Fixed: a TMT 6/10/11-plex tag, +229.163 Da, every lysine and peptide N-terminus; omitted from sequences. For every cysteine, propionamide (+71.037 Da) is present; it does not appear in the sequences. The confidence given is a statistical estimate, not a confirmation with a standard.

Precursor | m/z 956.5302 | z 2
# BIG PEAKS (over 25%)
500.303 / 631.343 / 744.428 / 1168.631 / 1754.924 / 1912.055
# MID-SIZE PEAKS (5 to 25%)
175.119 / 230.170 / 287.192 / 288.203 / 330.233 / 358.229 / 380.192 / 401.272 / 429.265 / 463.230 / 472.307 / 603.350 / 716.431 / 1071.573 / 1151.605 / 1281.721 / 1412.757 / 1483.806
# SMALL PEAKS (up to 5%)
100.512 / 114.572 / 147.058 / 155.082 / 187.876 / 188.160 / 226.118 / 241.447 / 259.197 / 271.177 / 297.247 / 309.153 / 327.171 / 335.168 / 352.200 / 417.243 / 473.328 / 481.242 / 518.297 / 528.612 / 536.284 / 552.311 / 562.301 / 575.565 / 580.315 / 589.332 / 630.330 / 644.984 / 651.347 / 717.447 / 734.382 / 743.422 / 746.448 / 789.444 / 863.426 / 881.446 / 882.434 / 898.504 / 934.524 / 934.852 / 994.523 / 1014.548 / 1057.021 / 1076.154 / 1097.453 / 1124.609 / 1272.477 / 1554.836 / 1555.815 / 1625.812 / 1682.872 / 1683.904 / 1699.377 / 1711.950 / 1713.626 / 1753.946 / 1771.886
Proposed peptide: GAAAMIPGPQTVATEIR
Est. probability: 99%
Close rivals: none in contention
Mods: only the fixed ones | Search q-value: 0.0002 | From protein: Band 4.1-like protein 1 (Epb41l1, Q9Z2H5) | Protein positions: 763-779 | Species: Mus musculus
Labelled peaks: 175.119 [y1], 288.203 [y2], 417.243 [y3], 518.297 [y4], 589.332 [y5], 789.444 [y7], 1014.548 [y9], 1071.573 [y10], 1168.631 [y11], 1281.721 [y12], 1412.757 [y13], 1483.806 [y14], 1554.836 [y15], 287.192 [b1], 358.229 [b2], 429.265 [b3], 500.303 [b4], 631.343 [b5], 744.428 [b6], 898.504 [b8], 271.177 [y2-NH3], 1151.605 [y11-NH3], 259.197 [a1], 330.233 [a2], 401.272 [a3], 472.307 [a4], 603.350 [a5], 716.431 [a6], 1912.055 [precursor], 155.082 [internal-PG], 226.118 [internal-PQ], 380.192 [internal-PGPQ], 481.242 [internal-PGPQT], 230.170 [intact tag]

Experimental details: The sample comes from Mus musculus. Recorded for this sample: material: brain myelin; mixed conditions: wild type and FA2H knockout at 6, 13 and 17 months. The protease here was trypsin. Instrument = LTQ Orbitrap Velos. Note that fragments of known charge are reported as if singly charged.